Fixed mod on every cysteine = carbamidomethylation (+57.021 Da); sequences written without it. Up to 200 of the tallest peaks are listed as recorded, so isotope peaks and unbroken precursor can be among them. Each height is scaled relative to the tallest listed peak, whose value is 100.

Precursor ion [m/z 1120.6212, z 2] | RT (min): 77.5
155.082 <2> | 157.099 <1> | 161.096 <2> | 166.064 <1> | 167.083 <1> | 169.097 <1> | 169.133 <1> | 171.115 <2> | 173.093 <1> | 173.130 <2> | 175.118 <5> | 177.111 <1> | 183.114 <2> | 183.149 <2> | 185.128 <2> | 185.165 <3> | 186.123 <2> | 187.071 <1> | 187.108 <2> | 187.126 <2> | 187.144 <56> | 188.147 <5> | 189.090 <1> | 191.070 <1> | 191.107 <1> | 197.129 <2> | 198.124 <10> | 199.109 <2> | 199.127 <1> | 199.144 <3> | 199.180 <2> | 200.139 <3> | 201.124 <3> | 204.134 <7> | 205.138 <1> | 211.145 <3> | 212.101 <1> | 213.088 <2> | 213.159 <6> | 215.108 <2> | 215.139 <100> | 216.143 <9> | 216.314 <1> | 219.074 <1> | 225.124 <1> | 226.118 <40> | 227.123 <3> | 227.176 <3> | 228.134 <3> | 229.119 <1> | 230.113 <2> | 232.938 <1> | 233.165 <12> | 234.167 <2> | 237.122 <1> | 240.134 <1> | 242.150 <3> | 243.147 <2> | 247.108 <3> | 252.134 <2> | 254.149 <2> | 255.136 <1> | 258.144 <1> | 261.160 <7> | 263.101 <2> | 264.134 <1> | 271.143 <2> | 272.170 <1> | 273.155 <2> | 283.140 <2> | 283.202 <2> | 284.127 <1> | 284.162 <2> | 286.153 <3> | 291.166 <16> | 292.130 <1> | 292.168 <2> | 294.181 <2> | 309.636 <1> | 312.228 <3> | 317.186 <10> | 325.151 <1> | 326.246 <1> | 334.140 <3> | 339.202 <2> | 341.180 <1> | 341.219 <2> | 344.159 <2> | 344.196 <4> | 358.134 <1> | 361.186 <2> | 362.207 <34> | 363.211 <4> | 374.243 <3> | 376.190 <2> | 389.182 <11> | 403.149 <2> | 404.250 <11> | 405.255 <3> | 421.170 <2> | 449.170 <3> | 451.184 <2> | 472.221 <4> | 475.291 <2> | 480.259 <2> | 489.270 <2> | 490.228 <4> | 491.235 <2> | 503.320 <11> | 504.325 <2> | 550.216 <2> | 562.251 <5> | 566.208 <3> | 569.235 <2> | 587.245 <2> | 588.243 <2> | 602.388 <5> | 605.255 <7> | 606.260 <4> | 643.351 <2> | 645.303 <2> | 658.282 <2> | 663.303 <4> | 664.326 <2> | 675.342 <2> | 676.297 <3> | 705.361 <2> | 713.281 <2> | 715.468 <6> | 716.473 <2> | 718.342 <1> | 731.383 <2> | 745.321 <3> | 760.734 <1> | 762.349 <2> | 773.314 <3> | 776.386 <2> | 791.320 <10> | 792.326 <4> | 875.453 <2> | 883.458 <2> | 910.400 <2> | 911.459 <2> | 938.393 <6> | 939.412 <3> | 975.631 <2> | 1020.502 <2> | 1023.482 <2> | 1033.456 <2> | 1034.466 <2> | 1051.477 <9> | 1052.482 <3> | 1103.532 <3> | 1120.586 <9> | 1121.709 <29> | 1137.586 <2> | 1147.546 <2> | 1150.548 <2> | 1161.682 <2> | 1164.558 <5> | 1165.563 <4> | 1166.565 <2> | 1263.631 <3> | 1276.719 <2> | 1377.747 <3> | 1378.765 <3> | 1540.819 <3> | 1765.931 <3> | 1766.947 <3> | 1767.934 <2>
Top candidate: TLFLPQYTDADFILVVLSGK (0.45); else TIFLPQYTDADFILVVLSGK (0.45)
Neutral mass: 2239.228 Da
Labelled peaks (first sequence): 173.130: int. LS-CO; 183.114: int. LS-H2O; 183.149: int. LP-CO; 185.165: int. LV-CO; 186.123: y2-H2O; 187.071: int. DA; 187.108: y2-NH3; 187.144: a2; 188.147: a2 M+1; 197.129: b2-H2O; 198.124: int. PQ-CO; 199.127: int. PQ-CO M+1; 199.144: int. VV; 199.180: int. IL-CO; 201.124: int. LS; 204.134: y2; 205.138: y2 M+1; 211.145: int. LP; 213.159: int. LV; 215.139: b2; 216.143: b2 M+1; 226.118: int. PQ; 227.123: int. PQ M+1; 227.176: int. IL; 233.165: int. LF-CO; 234.167: int. LF-CO M+1; 240.134: int. LSG-H2O; 258.144: int. LSG; 261.160: int. LF; 263.101: int. DF; 264.134: int. QY-CO; 273.155: y3-H2O; 291.166: y3; 292.130: int. QY; 292.168: y3 M+1; 312.228: int. LVV; 326.246: int. ILV; 334.140: int. ADF; 339.202: int. LPQ; 344.196: b3-H2O; 362.207: b3; 363.211: b3 M+1; 374.243: int. LFL; 389.182: int. PQY; 404.250: y4; 405.255: y4 M+1; 449.170: int. DADF; 451.184: int. YTDA; 475.291: b4; 489.270: int. DFIL; 490.228: int. PQYT; 491.235: int. PQYT M+1; 503.320: y5; 504.325: y5 M+1; 602.388: y6; 605.255: int. PQYTD; 606.260: int. PQYTD M+1; 676.297: int. PQYTDA; 715.468: y7; 716.473: y7 M+1; 883.458: y16^2+; 975.631: y9; 1161.682: y11; 1276.719: y12; 1377.747: y13; 1540.819: y14; 1765.931: y16; 1766.947: y16 M+1

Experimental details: Enzymatic digestion was performed using trypsin. MS/MS fragmentation: HCD.